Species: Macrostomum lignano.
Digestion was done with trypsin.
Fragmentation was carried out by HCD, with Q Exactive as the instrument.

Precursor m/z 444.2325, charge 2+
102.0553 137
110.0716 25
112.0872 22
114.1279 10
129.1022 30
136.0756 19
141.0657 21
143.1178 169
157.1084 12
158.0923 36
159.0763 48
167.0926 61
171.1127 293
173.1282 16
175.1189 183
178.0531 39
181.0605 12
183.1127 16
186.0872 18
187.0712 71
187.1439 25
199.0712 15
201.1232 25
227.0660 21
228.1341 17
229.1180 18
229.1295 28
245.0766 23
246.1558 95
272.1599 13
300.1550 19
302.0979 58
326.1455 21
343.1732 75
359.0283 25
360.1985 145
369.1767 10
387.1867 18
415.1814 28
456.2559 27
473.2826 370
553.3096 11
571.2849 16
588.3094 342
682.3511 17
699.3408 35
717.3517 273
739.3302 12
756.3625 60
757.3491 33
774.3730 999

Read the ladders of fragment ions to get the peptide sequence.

Precursor (2+) at m/z 444.2325: neutral mass 886.450 Da.

Stepping through the y ions from the C-terminus, beginning from water plus a proton (19.018):
y1 175.1189: +156.1011 = R
y2 246.1558: +71.0369 = A
y3 360.1985: +114.0427 = N
y4 473.2826: +113.0841 = L/I
y5 588.3094: +115.0268 = D
y6 717.3517: +129.0423 = E
y7 774.3730: +57.0213 = G
Remainder from the last y ion to MH+: 113.08 = L/I

b ions in order from the N-terminus, measured from a proton (1.007):
b2 171.1127: +170.1054 = a mass that would fit A + V, or G + L/I
b3 300.1550: +129.0423 = E
b4 415.1814: +115.0264 = D

Peptide match LGEDLNAR; calc. mass 886.451 Da. The ladders do not distinguish L from I.

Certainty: 99%
Fragment assignments: imm E (102.0553) | imm R-NH3 (112.0872) | a2 (143.1178) | y1-H2O (157.1084) | y1-NH3 (158.0923) | int(GE-CO) (159.0763) | b2 (171.1127) | y1 (175.1189) | int(NA) (186.0872) | int(GE) (187.0712) | int(DL-CO) (201.1232) | int(ED-H2O) (227.0660) | int(LN) (228.1341) | int(DL) (229.1180) | y2-NH3 (229.1295) | int(ED) (245.0766) | y2 (246.1558) | a3 (272.1599) | b3 (300.1550) | int(GED) (302.0979) | y3-NH3 (343.1732) | y3 (360.1985) | a4 (387.1867) | b4 (415.1814) | y4-NH3 (456.2559) | y4 (473.2826) | y5-NH3 (571.2849) | y5 (588.3094) | y6-H2O (699.3408) | y6 (717.3517) | y7-H2O (756.3625) | y7-NH3 (757.3491) | y7 (774.3730)